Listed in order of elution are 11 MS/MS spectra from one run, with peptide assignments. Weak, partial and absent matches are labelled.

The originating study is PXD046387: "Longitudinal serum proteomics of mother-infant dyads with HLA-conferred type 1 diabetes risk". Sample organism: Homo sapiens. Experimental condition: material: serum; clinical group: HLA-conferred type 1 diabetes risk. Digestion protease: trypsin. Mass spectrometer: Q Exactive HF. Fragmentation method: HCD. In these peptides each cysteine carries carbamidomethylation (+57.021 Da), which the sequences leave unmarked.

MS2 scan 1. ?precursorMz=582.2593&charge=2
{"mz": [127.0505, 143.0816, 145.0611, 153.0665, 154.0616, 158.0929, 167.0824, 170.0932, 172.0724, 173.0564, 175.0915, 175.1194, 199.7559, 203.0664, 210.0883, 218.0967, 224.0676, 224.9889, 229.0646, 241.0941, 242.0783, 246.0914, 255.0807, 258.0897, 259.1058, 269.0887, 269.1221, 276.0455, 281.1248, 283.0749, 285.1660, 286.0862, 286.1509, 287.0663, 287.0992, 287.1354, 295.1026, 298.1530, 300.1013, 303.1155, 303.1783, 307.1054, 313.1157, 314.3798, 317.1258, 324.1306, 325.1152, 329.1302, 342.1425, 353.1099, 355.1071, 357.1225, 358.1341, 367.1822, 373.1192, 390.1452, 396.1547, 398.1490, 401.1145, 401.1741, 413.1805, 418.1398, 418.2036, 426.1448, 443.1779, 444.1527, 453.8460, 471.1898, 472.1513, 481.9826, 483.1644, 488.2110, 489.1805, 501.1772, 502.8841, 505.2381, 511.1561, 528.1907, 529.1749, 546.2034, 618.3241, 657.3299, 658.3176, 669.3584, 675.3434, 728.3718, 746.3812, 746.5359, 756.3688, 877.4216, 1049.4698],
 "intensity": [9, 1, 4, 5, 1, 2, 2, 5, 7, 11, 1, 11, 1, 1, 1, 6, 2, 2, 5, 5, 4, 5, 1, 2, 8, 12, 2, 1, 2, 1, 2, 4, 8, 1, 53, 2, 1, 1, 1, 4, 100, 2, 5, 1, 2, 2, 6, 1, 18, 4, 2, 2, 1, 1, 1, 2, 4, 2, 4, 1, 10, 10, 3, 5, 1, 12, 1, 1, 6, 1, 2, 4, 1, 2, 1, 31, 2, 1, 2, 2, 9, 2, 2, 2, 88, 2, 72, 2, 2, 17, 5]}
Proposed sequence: NGN[+0.9840]MAGISDQR (80%); N[+0.9840]GNMAGISDQR (20%)
Too few site-determining ions to place the modification firmly.
Peaks accounted for under the best match: 145.0611 (internal-GN[+0.9840]-CO); 154.0616 (b2-H2O+); 158.0929 (y1-NH3+); 172.0724 (b2+); 173.0564 (internal-GN[+0.9840]); 175.1194 (y1+); 203.0664 (internal-SD); 259.1058 (a3+); 269.0887 (b3-H2O+); 285.1660 (y2-H2O+); 286.1509 (y2-NH3+); 287.0992 (b3+); 303.1783 (y2+); 390.1452 (a4+); 401.1145 (b4-NH3+); 418.1398 (b4+); 418.2036 (y3+); 472.1513 (b5-NH3+); 488.2110 (y4-NH3+); 489.1805 (b5+); 505.2381 (y4+); 528.1907 (b6-H2O+); 529.1749 (b6-NH3+); 546.2034 (b6+); 618.3241 (y5+); 657.3299 (y6-H2O+); 658.3176 (y6-NH3+); 675.3434 (y6+); 728.3718 (y7-H2O+); 746.3812 (y7+); 877.4216 (y8+); 1049.4698 (y10+)

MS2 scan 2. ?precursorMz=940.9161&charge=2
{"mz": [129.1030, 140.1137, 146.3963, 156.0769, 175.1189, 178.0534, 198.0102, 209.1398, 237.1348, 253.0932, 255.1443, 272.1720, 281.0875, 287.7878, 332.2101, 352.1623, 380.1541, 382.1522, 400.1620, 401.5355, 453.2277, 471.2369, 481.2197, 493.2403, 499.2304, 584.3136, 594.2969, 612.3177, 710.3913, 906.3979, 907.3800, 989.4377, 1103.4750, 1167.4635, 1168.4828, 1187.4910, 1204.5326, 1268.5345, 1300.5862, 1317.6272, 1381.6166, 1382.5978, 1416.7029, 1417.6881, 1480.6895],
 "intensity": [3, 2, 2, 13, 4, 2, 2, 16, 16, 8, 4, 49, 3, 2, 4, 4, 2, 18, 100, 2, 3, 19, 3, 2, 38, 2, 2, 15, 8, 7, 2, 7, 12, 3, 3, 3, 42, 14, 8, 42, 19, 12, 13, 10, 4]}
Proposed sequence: FDHVITNM[+15.9949]NNNYEPR picked at isotope +1 (15%); FDHVITN[+0.9840]M[+15.9949]NNNYEPR (5%); FDHVITNM[+15.9949]N[+0.9840]NNYEPR (5%); FDHVITNM[+15.9949]NN[+0.9840]NYEPR (5%); other (70%)
Peaks accounted for under the best match: 175.1189 (y1+); 209.1398 (internal-HV-CO); 237.1348 (internal-HV); 253.0932 (internal-DH); 255.1443 (y2-NH3+); 272.1720 (y2+); 352.1623 (internal-DHV); 382.1522 (b3-H2O+); 400.1620 (b3+); 471.2369 (a4+); 481.2197 (b4-H2O+); 499.2304 (b4+); 612.3177 (b5+); 989.4377 (y8-CH4SO+); 1204.5326 (y10-CH4SO+); 1268.5345 (y10+); 1317.6272 (y11-CH4SO+); 1381.6166 (y11+); 1480.6895 (y12+)

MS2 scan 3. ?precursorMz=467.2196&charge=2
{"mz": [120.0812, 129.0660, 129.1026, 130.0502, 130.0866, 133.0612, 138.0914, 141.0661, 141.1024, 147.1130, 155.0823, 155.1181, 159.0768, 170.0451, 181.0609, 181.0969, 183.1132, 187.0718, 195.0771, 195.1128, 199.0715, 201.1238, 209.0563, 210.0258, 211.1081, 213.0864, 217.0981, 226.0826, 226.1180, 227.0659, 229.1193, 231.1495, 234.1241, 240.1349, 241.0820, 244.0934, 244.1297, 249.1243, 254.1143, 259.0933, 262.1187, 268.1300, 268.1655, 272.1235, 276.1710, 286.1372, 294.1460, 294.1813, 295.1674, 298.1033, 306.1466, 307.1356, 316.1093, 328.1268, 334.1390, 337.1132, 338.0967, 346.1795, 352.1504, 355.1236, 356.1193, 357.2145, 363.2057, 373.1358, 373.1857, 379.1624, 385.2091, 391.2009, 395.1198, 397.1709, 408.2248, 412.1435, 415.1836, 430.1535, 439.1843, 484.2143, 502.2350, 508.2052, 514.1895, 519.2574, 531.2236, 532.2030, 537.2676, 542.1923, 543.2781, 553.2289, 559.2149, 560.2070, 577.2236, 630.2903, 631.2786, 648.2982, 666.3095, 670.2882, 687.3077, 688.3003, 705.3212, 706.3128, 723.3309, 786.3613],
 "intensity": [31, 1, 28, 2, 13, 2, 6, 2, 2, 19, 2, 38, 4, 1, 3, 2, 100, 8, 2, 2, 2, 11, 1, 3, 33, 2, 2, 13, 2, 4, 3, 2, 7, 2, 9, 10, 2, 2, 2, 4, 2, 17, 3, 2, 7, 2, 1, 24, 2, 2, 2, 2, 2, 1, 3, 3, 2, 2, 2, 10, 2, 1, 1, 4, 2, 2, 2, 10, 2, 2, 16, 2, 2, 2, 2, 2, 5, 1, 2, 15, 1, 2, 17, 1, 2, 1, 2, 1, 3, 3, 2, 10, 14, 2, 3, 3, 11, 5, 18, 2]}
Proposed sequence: EENGIPM[+15.9949]K (85%); other (15%)
PTMs: oxidation on M7; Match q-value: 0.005
Peaks accounted for: 129.1026 (y1-H2O+); 130.0866 (y1-NH3+); 147.1130 (y1+); 241.0820 (b2-H2O+); 244.1297 (y4-NH3++); 259.0933 (b2+); 294.1460 (y2+); 355.1236 (b3-H2O+); 373.1358 (b3+); 391.2009 (y3+); 412.1435 (b4-H2O+); 430.1535 (b4+); 723.3309 (b7-CH4SO+)

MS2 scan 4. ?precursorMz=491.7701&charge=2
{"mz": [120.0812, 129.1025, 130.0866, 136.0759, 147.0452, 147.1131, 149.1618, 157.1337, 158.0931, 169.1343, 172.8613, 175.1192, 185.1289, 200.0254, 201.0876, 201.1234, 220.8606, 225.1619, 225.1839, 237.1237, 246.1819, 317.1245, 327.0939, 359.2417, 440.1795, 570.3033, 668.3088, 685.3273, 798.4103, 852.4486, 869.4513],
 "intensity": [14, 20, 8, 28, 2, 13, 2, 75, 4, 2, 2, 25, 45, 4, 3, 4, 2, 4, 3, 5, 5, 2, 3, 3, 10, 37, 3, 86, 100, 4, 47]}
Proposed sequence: LALDN[-17.0265]GGLAR (70%); other (30%)
Peaks accounted for: 157.1337 (a2+); 158.0931 (y1-NH3+); 175.1192 (y1+); 185.1289 (b2+); 327.0939 (internal-DN[-17.0265]GG); 359.2417 (y3+); 570.3033 (y6+); 668.3088 (y7-NH3+); 685.3273 (y7+); 798.4103 (y8+); 869.4513 (y9+)

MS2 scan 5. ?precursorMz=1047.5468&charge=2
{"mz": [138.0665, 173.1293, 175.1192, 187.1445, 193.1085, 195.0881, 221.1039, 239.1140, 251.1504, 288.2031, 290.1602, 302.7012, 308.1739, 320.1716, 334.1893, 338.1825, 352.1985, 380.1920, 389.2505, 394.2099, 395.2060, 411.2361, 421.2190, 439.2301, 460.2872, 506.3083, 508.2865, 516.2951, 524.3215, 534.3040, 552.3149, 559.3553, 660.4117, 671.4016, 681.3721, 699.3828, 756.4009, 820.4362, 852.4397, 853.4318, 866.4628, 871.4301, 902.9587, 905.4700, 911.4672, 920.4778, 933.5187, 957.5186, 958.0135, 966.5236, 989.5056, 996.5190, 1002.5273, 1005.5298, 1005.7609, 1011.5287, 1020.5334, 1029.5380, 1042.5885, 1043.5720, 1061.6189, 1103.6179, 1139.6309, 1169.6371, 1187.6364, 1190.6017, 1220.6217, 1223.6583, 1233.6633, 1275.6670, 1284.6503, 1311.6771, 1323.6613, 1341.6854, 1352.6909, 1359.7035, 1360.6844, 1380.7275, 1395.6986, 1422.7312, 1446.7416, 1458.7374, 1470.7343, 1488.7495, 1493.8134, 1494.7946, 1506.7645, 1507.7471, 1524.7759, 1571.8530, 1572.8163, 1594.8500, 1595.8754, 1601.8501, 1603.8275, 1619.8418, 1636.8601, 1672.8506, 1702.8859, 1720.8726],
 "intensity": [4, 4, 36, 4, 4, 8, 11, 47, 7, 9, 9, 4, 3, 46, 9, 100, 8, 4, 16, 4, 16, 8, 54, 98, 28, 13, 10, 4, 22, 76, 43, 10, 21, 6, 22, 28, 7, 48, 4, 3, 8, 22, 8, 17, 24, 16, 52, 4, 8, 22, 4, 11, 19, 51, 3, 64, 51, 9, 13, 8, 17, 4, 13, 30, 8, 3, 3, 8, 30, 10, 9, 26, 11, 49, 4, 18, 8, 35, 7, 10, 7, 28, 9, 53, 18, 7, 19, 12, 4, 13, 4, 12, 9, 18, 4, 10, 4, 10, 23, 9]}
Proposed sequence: SLHTLFGDK[+162.0528]LCTVATLR (90%)
PTMs: a hexose on K9; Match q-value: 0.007
Peaks accounted for: 173.1293 (a2+); 175.1192 (y1+); 221.1039 (internal-HT-H2O); 239.1140 (internal-HT); 251.1504 (internal-LH); 288.2031 (y2+); 320.1716 (b3-H2O+); 334.1893 (internal-LHT-H2O); 338.1825 (b3+); 352.1985 (internal-LHT); 389.2505 (y3+); 411.2361 (a4+); 421.2190 (b4-H2O+); 439.2301 (b4+); 460.2872 (y4+); 524.3215 (a5+); 534.3040 (b5-H2O+); 552.3149 (b5+); 559.3553 (y5+); 681.3721 (b6-H2O+); 699.3828 (b6+); 756.4009 (b7+); 820.4362 (y7+); 853.4318 (b14++); 871.4301 (b8+); 933.5187 (y8+); 1223.6583 (y9+); 1524.7759 (y12-H2O+)

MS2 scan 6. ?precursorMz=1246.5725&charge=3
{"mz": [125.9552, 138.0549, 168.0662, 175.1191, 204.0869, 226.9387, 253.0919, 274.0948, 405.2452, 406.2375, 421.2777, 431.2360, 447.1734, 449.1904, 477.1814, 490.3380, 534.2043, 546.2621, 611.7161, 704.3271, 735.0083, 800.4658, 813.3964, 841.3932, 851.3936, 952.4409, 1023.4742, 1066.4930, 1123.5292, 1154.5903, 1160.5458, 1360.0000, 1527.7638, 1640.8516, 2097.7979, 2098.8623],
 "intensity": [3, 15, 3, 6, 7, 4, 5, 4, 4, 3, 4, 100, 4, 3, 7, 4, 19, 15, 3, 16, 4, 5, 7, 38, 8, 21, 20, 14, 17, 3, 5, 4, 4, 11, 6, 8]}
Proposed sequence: DHSHGPPLPQGPPPLLPMSCSSCQHATFGTN[+0.9840]GAQR (90%)
PTMs: deamidation on N31; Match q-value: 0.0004
Peaks accounted for: 175.1191 (y1+); 253.0919 (b2+); 405.2452 (internal-PPLP); 421.2777 (internal-PPLL); 431.2360 (y4+); 449.1904 (a4+); 477.1814 (b4+); 534.2043 (b5+); 546.2621 (y5+); 704.3271 (y7+); 813.3964 (a8+); 841.3932 (b8+); 851.3936 (y8+); 952.4409 (y9+); 1023.4742 (y10+); 1066.4930 (b10+); 1123.5292 (b11+); 1160.5458 (y11+); 1527.7638 (b15+); 1640.8516 (b16+)

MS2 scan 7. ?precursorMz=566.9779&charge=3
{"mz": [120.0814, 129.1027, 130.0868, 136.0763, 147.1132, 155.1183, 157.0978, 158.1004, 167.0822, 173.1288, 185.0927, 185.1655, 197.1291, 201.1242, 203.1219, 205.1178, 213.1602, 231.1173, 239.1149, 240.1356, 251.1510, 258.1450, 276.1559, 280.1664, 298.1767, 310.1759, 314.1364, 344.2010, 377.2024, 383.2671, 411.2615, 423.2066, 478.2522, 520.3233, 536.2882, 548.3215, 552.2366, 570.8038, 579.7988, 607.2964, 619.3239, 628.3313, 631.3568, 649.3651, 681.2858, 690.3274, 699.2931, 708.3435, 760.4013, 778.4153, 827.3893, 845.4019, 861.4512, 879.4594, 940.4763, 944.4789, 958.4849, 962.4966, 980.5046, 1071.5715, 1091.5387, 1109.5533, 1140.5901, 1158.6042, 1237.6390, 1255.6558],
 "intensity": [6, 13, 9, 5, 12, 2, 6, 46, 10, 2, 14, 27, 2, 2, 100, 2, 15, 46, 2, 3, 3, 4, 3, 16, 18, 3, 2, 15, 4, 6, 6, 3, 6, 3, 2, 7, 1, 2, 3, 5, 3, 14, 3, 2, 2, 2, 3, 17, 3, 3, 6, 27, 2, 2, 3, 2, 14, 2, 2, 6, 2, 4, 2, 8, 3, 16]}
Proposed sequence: not identified

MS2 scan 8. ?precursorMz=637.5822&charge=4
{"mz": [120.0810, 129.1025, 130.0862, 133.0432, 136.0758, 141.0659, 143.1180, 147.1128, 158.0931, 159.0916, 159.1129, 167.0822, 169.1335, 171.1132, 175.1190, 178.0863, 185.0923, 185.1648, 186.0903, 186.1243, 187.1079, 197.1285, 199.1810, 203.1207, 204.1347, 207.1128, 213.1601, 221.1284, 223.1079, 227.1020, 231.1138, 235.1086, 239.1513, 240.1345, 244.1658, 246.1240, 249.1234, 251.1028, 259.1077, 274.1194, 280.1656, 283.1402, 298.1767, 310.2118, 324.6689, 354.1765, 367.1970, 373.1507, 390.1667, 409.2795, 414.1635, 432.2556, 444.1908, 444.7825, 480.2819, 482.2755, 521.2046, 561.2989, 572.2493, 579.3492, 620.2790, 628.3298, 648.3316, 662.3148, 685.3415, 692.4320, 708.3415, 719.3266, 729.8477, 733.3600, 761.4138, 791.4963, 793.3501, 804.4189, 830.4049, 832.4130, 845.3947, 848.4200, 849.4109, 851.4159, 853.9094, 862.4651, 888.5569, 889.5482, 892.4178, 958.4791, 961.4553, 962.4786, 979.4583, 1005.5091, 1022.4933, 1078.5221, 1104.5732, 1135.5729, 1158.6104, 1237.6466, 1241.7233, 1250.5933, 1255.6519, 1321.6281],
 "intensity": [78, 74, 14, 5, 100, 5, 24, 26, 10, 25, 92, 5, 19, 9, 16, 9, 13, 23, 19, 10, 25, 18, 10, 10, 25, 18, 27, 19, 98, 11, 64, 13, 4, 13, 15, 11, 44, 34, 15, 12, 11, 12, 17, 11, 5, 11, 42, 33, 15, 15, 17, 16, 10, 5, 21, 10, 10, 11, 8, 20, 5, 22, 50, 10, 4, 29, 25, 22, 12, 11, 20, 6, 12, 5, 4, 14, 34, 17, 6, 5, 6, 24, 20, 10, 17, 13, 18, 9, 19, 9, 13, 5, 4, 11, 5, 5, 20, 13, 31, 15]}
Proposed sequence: SYYASWYQQKPGQAPVLVIYGK picked at isotope +1 (98%)
PTMs: none; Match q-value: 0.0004
Peaks accounted for: 129.1025 (y1-H2O+); 130.0862 (y1-NH3+); 136.0758 (immonium Y); 147.1128 (y1+); 159.0916 (immonium W); 186.1243 (y2-H2O+); 187.1079 (y2-NH3+); 204.1347 (y2+); 223.1079 (a2+); 251.1028 (b2+); 283.1402 (internal-PGQ); 310.2118 (internal-PVL); 354.1765 (internal-PGQA); 367.1970 (y3+); 409.2795 (internal-PVLV); 414.1635 (b3+); 444.7825 (y8++); 480.2819 (y4+); 482.2755 (internal-QQKP); 579.3492 (y5+); 692.4320 (y6+); 791.4963 (y7+); 888.5569 (y8+); 1241.7233 (y12+)

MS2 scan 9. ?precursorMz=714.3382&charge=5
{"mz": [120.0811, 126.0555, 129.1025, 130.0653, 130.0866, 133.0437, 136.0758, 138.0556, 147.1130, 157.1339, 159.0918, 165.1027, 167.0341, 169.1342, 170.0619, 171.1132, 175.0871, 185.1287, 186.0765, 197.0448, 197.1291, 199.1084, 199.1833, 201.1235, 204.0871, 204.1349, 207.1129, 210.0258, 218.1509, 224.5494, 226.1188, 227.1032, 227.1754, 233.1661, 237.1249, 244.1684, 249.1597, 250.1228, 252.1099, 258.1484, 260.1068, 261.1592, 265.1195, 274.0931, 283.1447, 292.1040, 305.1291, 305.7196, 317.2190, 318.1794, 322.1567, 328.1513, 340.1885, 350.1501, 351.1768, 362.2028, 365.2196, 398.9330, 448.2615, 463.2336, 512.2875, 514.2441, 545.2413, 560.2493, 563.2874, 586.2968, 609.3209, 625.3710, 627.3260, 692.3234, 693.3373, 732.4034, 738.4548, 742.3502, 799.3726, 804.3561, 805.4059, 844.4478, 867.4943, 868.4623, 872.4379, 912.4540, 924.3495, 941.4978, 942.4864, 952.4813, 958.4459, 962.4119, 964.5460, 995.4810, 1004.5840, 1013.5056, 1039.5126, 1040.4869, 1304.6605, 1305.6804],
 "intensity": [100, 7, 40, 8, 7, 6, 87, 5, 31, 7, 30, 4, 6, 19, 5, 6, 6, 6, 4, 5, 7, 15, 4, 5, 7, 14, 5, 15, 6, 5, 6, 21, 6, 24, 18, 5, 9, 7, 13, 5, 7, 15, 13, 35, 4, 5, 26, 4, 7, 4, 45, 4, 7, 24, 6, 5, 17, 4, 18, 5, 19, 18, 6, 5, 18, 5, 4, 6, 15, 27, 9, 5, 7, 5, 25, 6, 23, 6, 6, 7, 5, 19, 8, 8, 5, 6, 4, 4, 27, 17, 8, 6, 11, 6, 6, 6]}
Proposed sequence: HNVYIN[+0.9840]GITYTPVSSTNEKDMYSFLEDMGLK (99%)
PTMs: deamidation on N6; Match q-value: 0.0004
Peaks accounted for: 120.0811 (immonium F); 129.1025 (y1-H2O+); 130.0866 (y1-NH3+); 136.0758 (immonium Y); 147.1130 (y1+); 252.1099 (b2+); 317.2190 (y3+); 351.1768 (b3+); 448.2615 (y4+); 514.2441 (b4+); 563.2874 (y5+); 609.3209 (b5-H2O+); 627.3260 (b5+); 692.3234 (y6+); 742.3502 (b6+); 799.3726 (b7+); 805.4059 (y7+); 912.4540 (b8+); 952.4813 (y8+); 995.4810 (b9-H2O+); 1013.5056 (b9+); 1039.5126 (y9+)

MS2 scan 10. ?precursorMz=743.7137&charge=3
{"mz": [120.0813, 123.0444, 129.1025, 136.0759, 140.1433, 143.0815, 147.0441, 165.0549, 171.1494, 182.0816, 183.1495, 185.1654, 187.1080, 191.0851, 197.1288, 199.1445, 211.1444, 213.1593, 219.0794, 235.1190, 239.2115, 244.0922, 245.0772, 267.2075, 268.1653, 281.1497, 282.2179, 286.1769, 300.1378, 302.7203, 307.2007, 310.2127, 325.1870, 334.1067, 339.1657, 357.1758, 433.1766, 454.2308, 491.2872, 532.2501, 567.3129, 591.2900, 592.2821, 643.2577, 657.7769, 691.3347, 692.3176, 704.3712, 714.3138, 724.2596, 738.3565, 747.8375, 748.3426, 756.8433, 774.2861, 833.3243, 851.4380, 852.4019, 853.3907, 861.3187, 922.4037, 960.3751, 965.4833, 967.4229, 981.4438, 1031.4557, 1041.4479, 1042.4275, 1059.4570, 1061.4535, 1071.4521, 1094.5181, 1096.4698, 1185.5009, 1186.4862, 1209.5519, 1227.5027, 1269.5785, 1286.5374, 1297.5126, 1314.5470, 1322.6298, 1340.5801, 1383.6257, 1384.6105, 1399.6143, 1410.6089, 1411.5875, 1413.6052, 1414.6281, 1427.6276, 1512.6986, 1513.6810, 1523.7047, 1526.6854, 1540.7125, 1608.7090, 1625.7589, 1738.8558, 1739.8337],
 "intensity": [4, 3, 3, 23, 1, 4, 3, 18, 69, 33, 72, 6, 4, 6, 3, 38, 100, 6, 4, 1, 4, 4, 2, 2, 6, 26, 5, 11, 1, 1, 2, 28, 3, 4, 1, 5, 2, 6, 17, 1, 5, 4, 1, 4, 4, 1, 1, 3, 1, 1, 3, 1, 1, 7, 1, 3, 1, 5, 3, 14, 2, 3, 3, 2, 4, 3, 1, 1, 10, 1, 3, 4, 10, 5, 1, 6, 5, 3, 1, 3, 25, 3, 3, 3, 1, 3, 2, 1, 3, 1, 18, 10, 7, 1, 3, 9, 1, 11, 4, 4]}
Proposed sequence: VVSMDENFHPLNELIPLVY (99%)
PTMs: none; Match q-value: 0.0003
Peaks accounted for: 120.0813 (immonium F); 136.0759 (immonium Y); 171.1494 (a2+); 182.0816 (y1+); 199.1445 (b2+); 268.1653 (b3-H2O+); 281.1497 (y2+); 286.1769 (b3+); 310.2127 (internal-PLV); 325.1870 (internal-PLN); 334.1067 (internal-SMD); 339.1657 (internal-LNE-H2O); 357.1758 (internal-LNE); 433.1766 (internal-VSMD); 454.2308 (internal-PLNE); 491.2872 (y4+); 532.2501 (b5+); 567.3129 (internal-PLNEL); 692.3176 (b12++); 747.8375 (b13-H2O++); 748.3426 (b13-NH3++); 756.8433 (b13++); 922.4037 (b8+); 1041.4479 (b9-H2O+); 1042.4275 (b9-NH3+); 1059.4570 (b9+); 1269.5785 (b11+); 1383.6257 (b12+); 1512.6986 (b13+); 1608.7090 (b14-NH3+); 1625.7589 (b14+); 1738.8558 (b15+)

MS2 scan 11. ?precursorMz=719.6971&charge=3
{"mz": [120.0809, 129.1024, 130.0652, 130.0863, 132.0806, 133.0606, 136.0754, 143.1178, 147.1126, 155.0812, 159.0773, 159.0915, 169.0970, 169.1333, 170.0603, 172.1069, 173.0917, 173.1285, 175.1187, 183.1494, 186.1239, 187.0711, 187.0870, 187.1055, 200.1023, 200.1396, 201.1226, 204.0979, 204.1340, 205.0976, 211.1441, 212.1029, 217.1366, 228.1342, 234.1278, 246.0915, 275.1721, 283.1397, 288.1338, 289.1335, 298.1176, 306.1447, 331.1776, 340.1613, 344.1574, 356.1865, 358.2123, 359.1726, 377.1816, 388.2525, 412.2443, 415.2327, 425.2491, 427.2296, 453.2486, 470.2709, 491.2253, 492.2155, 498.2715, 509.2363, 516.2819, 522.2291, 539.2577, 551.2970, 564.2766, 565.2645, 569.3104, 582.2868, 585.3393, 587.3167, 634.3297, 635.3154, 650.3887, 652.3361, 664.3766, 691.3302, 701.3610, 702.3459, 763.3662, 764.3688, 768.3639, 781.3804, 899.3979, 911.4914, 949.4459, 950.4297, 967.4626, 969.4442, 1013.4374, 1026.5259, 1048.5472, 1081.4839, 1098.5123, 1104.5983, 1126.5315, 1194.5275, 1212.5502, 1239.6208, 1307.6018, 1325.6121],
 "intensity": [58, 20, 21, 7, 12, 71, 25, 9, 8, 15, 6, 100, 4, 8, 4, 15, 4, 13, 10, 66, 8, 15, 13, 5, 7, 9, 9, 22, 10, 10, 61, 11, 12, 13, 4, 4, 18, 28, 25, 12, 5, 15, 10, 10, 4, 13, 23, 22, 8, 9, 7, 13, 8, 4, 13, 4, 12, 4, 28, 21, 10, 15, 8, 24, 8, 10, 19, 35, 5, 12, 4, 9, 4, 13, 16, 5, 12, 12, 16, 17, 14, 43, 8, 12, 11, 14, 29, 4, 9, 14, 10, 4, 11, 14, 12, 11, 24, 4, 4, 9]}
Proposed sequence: QAPGQGLEWMGGIIPIFGTAN (99%)
PTMs: none; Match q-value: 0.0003
Peaks accounted for: 120.0809 (immonium F); 133.0606 (y1+); 159.0915 (immonium W); 172.1069 (a2+); 187.0711 (y2-NH3+); 200.1023 (b2+); 204.0979 (y2+); 228.1342 (internal-GGI); 246.0915 (internal-MGG); 283.1397 (internal-PGQ); 288.1338 (internal-FGT-H2O); 306.1447 (internal-FGT); 340.1613 (internal-PGQG); 344.1574 (y4-H2O+); 358.2123 (internal-PIF); 359.1726 (internal-MGGI); 377.1816 (internal-FGTA); 415.2327 (internal-PIFG); 453.2486 (internal-PGQGL); 491.2253 (y5-H2O+); 492.2155 (y5-NH3+); 509.2363 (y5+); 516.2819 (internal-PIFGT); 522.2291 (b6-NH3+); 539.2577 (b6+); 582.2868 (internal-PGQGLE); 587.3167 (internal-PIFGTA); 634.3297 (b7-H2O+); 635.3154 (b7-NH3+); 652.3361 (b7+); 701.3610 (y7-H2O+); 702.3459 (y7-NH3+); 763.3662 (b8-H2O+); 764.3688 (b8-NH3+); 781.3804 (b8+); 949.4459 (b9-H2O+); 950.4297 (b9-NH3+); 967.4626 (b9+); 1081.4839 (b10-NH3+); 1098.5123 (b10+); 1194.5275 (b12-H2O+); 1212.5502 (b12+); 1307.6018 (b13-H2O+); 1325.6121 (b13+)